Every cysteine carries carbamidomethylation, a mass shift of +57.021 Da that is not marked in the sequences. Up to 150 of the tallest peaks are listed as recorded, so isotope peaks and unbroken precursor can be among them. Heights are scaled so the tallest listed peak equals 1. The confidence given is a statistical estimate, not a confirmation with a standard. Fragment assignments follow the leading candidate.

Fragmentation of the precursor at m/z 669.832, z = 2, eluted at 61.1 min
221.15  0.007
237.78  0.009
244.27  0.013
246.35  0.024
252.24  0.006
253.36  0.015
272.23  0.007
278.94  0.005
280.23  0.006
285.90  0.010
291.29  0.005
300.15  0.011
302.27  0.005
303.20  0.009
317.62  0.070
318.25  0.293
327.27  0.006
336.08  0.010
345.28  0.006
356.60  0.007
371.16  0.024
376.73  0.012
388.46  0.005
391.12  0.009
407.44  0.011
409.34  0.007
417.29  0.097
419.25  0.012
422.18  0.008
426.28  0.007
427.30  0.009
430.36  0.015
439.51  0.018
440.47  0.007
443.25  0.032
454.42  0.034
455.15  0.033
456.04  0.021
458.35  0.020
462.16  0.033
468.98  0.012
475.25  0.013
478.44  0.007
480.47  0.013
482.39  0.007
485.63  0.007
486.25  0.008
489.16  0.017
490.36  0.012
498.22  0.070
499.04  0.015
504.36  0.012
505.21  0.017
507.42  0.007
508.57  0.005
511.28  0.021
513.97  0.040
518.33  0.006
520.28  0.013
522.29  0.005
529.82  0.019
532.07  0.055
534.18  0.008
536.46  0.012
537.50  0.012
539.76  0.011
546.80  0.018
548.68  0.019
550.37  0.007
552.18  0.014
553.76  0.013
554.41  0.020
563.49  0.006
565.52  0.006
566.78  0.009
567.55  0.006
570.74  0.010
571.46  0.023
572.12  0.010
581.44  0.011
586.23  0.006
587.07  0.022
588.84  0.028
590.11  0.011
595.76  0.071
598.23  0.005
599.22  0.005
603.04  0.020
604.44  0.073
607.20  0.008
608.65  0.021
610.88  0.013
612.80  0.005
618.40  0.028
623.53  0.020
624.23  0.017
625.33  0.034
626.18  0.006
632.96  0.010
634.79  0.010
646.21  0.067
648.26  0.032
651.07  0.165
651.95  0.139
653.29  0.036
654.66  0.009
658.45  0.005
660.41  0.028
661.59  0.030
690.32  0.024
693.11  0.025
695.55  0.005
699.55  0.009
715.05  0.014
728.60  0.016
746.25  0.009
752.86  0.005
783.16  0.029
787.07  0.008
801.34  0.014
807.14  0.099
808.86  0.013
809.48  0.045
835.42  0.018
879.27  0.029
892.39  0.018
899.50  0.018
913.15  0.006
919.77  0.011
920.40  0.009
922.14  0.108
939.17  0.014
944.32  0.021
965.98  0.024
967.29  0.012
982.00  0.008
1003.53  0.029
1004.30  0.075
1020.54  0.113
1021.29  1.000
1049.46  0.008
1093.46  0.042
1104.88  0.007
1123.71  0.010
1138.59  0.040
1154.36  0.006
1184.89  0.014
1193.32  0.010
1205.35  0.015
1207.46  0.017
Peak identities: 1021.29: b(9); 318.25: y(3); 922.14: b(8); 807.14: y(7); 417.29: y(4); 1004.30: b(9)-NH3; 646.21: b(6); 532.07: b(5); 809.48: b(7); 1138.59: y(10); 1003.53: b(9)-H2O; 693.11: y(6)
First choice: AEAFINYLVPSD (confidence 99%)
Modified residues: none; Formula: C62H91N13O20; Calculated monoisotopic mass: 1337.6503 Da; Explained intensity: 43%; Cleavages seen: 6 of 11; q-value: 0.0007; Order not fixed by the main ion series: A1-E2, A3-I5, P10-D12

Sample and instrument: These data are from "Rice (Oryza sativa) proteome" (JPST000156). The sample was sourced from Oryza sativa. Peptides were produced with trypsin as the protease. Mass spectrometer: LTQ Orbitrap. Fragmentation method: CID. The fragment scans are low resolution (about ±0.5 m/z).